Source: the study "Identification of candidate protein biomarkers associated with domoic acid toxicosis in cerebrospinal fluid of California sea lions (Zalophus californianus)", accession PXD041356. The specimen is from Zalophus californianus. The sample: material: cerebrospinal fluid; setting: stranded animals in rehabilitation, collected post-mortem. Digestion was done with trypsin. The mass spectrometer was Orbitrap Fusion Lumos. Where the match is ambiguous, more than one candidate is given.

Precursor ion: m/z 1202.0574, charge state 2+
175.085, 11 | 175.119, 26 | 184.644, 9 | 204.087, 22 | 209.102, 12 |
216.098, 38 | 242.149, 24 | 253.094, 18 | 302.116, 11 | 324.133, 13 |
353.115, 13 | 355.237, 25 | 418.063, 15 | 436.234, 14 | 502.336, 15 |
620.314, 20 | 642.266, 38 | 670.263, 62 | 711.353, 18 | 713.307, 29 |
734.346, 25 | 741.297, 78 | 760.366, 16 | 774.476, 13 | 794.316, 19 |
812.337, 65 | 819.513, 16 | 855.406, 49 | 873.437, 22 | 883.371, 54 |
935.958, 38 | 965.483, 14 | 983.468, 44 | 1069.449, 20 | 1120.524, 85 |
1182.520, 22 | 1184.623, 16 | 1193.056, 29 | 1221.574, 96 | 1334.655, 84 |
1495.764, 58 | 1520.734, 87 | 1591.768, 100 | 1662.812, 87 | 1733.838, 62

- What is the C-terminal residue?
  Arginine, R.

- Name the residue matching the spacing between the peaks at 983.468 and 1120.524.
  The distance between the peaks is 137.056, which fits the residue mass of histidine (H), 137.059.

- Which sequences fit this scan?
  SQMADHAAAWLTHQGSFQGGFR, high, 99%

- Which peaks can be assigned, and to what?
  - y14, 1591.77
- y11, 1221.57
- y15, 1662.81
- y13, 1520.73
- y10, 1120.52
- y12, 1334.66
- b7, 741.30
- b8, 812.34
- y16, 1733.84
- b6, 670.26
- b9, 883.37
- y8, 855.41
- y9, 983.47
- b2, 216.10
- y17++, 935.96
- a6, 642.27
- a7, 713.31
- precursor-H2O++, 1193.06
- y1, 175.12
- b10, 1069.45
- b8-H2O, 794.32
- y6, 711.35
- internal DH, 253.09
- y4, 436.23
- internal HA, 209.10